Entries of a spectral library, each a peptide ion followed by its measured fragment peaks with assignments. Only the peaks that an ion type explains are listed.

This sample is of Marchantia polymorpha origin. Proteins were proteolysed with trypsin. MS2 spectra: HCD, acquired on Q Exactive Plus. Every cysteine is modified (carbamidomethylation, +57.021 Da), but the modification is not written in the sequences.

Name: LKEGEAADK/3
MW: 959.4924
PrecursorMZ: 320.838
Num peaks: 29
101.1076 4 imm K
102.0552 13 imm E
115.0868 5 int AA-CO
129.1022 100 y1-H2O
130.0862 29 y1-NH3
143.0812 5 int AA
147.1126 48 y1
159.0759 4 int EG-CO
169.0606 8 int EG-H2O
187.0708 9 int EG
202.6101 6 y4++
240.1326 8 int KE-H2O
244.1279 8 y2-H2O
258.1084 4 int GEA
258.1456 4 int KE
262.1389 42 y2
315.1659 5 p-NH3+++
333.1764 39 y3
404.2139 34 y4
415.2053 12 y8-H2O++
415.6984 20 y8-NH3++
424.2105 24 y8++
444.2105 9 int KEGE
515.2432 7 y5-H2O
557.2885 3 b5
572.2642 4 y6-H2O
590.2789 13 y6
701.3099 12 y7-H2O
719.3200 17 y7
Probability correct: 99%

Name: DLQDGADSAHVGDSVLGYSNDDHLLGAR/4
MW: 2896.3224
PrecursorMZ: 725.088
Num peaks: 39
101.0711 25 imm Q
110.0714 9 imm H
136.0754 24 imm Y
175.1190 10 y1
193.0966 5 int GY-CO
201.1228 100 a2
221.0917 5 int GY
229.1178 26 b2
242.1489 5 int LQ
244.0919 12 int QD
303.1767 14 y3
333.7044 4 y6++
357.1769 6 b3
416.2614 9 y4
505.7520 7 y9++
529.3416 6 y5
549.2693 14 y10++
630.8021 10 y11++
659.3113 27 y12++
666.4042 8 y6
675.6616 6 y19+++
715.8555 18 y13++
728.3504 5 y21+++
765.3774 4 y14++
766.6898 5 y22+++
781.4274 5 y7
808.8988 4 y15++
809.3845 11 y24+++
847.7229 21 y25+++
884.7382 19 b26+++
894.9228 10 y17++
896.4527 8 y8
944.4666 6 y18++
1010.5037 7 y9
1012.9957 6 y19++
1097.5361 17 y10
1260.5979 6 y11
1317.6183 16 y12
1430.6788 5 y13
Probability correct: 99%

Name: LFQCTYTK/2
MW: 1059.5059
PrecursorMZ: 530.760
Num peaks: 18
101.0711 27 imm Q
120.0808 100 imm F
129.1022 19 y1-H2O
130.0863 12 y1-NH3
136.0756 17 imm Y
147.1125 21 y1
233.1644 73 a2
248.1601 14 y2
261.1591 15 b2
276.1320 7 int FQ
391.6765 10 y6-H2O++
411.2222 10 y3
512.2718 15 y4
672.2985 31 y5
782.3477 13 y6-H2O
783.3337 38 y6-NH3
800.3582 51 y6
947.4271 27 y7
Probability correct: 99%

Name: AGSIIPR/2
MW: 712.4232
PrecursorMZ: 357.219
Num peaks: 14
101.0712 19 a2
112.0867 7 imm R-NH3
129.0656 25 b2
158.0923 10 y1-NH3
175.1185 62 y1
216.0968 8 b3
255.1442 39 y2-NH3
272.1708 100 y2
312.6940 15 y6-H2O++
385.2546 80 y3
498.3402 28 y4
585.3690 28 y5
624.3800 6 y6-H2O
642.3918 29 y6
Probability correct: 98%

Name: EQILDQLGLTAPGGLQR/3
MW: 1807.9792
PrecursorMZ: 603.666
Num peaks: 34
101.0713 6 imm Q
102.0554 7 a1
143.1179 7 int LG-CO
155.0815 4 int PG
171.1113 3 int LG
175.1187 17 y1
199.1802 11 int IL-CO
201.1228 5 int LD-CO
212.1014 4 int PGG
227.1750 5 int IL
229.1173 4 int LD
240.0978 15 b2-H2O
242.1495 6 int QI
244.0926 5 int DQ
258.1080 13 b2
314.1813 42 y6++
325.1863 12 int PGGL
353.1817 16 b3-H2O
357.1752 5 int LDQ
371.1895 5 b3
466.2654 7 b4-H2O
470.2597 7 int QILD
530.3030 14 y5
581.2891 8 b5-H2O
610.3312 6 y6-NH3
627.3565 100 y6
698.3913 20 y7
727.3588 8 b6
799.4421 24 y8
840.4388 4 b7
897.4634 10 b8
912.5089 4 y9
951.5319 4 y10-H2O
969.5380 7 y10
Probability correct: 99%